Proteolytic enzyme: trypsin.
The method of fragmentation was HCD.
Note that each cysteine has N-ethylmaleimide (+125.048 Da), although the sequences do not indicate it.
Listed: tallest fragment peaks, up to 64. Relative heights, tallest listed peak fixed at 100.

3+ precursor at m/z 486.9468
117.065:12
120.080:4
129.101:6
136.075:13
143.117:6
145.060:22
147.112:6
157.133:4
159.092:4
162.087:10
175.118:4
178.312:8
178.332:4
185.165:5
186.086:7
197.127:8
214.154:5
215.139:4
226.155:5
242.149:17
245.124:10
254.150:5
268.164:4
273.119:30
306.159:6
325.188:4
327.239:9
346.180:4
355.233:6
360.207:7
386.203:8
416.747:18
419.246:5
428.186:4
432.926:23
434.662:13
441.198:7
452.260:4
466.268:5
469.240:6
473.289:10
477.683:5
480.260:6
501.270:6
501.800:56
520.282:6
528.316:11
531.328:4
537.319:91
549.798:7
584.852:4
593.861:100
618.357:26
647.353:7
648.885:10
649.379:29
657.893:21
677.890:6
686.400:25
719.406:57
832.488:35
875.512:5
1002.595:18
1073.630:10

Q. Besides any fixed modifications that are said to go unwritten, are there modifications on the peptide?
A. No, none to report.

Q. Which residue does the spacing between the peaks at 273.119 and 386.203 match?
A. A difference of 113.084 is observed; it matches leucine or isoleucine (L/I), residue mass 113.084.

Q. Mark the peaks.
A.
  147.112 y1
  531.328 y4
  618.357 y5
  719.406 y6
  360.207 y6²⁺
  832.488 y7
  416.747 y7²⁺
  473.289 y8²⁺
  1002.595 y9
  501.800 y9²⁺
  1073.630 y10
  537.319 y10²⁺
  593.861 y11²⁺
  657.893 y12²⁺
  686.400 y13²⁺
  145.060 b2
  273.119 b3
  386.203 b4
  129.101 y1-H2O
  528.316 y10-H2O²⁺
  584.852 y11-H2O²⁺
  648.885 y12-H2O²⁺
  649.379 y12-NH3²⁺
  677.890 y13-NH3²⁺
  117.065 a2
  245.124 a3
  186.086 GQ internal
  197.127 LT-H2O internal
  214.154 QL-CO internal
  215.139 LT internal
  242.149 QL internal
  355.233 LAGL internal

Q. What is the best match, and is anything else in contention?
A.
#1 SGQLAGLLTSIRDK (prob. 0.99)

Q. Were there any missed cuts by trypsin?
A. Yes, 1; the enzyme did not cut after R12.

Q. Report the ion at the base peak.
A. m/z: 593.861 | Ion: y11²⁺ | Description: the last 11 residues (LAGLLTSIRDK), charge 2+

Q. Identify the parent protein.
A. uracil phosphoribosyltransferase (Rt10032_c05g2309, A0A511KDC1, Rhodotorula toruloides), residues 25 to 38 (other genes whose proteins hold it: 2).

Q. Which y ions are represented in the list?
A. y1, y4, y5, y6, y7, y8, y9, y10, y11, y12 and y13.